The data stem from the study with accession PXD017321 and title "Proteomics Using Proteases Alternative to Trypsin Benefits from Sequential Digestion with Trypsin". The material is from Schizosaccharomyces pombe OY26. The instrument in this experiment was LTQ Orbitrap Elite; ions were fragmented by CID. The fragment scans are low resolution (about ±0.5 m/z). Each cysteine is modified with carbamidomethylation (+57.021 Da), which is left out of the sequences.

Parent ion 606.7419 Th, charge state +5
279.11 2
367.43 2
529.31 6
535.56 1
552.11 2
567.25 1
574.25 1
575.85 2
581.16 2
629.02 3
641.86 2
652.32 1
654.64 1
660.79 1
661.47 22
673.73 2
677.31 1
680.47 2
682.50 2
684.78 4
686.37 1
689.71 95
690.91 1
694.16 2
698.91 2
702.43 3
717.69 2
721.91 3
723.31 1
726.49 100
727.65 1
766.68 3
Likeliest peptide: DKEKVRQAIVNSMENLIKAEPKITKF, probability 0.60 / YKRYDYVRKRRAPRAPNHQKTQVV, probability 0.10
Measured neutral mass: 3028.673 Da
Assignments under the best match: none made